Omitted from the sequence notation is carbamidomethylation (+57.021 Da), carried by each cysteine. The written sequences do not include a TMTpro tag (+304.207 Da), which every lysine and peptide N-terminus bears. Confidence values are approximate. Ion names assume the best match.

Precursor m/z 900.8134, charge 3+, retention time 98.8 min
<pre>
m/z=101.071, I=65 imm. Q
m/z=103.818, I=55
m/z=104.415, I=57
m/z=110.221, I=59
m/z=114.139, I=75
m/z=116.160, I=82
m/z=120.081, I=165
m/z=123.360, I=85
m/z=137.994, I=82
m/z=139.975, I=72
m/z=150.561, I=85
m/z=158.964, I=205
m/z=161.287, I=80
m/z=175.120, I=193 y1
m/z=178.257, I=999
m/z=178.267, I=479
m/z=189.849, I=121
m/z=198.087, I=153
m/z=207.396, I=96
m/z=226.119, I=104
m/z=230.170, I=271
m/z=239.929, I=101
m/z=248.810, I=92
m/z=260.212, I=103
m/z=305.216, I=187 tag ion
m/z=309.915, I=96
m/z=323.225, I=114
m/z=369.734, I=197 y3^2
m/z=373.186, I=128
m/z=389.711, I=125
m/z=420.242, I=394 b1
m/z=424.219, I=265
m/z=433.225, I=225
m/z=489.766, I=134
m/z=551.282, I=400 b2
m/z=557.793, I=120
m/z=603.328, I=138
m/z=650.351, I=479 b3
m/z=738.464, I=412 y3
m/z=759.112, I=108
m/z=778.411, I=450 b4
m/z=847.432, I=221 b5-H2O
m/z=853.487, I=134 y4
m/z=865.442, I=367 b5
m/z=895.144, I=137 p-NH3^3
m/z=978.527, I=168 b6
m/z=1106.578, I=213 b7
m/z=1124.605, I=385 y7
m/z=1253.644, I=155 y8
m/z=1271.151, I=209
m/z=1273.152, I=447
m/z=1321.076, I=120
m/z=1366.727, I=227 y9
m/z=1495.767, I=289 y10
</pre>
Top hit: DMVQSIQVELEAEADKMR
Confidence: 99%
Modified residues: only the fixed ones
Elemental formula: C102[13C]14H196N26[15N]4O38S2
Theoretical neutral mass: 2699.4119 Da
Error: +2.4 ppm
Matched intensity: 46%
Backbone bonds with an ion: 14 of 17
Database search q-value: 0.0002
Protein match: DCC-interacting protein 13-beta (Appl2, Q8K3G9)
Taxon: Mus musculus
Stretches of unproven order: A12-A14, K16-M17

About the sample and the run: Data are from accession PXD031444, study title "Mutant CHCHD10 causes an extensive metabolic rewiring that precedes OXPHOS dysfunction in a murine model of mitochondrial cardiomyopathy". Taxonomy: Mus musculus. The sample: material: heart. enzyme=trypsin. Instrument = Orbitrap Fusion Lumos; fragmentation = HCD.